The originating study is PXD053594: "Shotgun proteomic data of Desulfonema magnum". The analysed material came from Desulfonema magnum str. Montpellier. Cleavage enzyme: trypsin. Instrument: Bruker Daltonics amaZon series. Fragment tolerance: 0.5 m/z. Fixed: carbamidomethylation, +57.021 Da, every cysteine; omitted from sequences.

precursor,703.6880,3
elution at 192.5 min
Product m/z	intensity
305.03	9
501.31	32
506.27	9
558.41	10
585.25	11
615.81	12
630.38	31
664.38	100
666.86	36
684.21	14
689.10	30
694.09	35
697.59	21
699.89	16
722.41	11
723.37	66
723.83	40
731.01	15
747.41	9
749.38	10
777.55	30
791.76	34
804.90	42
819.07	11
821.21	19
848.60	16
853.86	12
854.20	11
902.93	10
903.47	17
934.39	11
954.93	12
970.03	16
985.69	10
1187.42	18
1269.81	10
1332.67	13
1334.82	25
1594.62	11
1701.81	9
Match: GLAADLDDTIIYALYPVTGK, probability 90%
Calculated mass: 2108.1041 Da; Error: -29.4 ppm; Intensity explained: 47%; Bonds covered: 9 of 19; Taxon: Desulfonema magnum
Annotated peaks: 501.31: y5, 506.27: y9^2, 664.38: y6, 666.86: b13^2, 723.37: b14^2, 777.55: y7, 804.90: b15^2, 848.60: y8, 853.86: b16^2, 903.47: b17^2, 934.39: y17^2, 970.03: y18^2, 1332.67: b13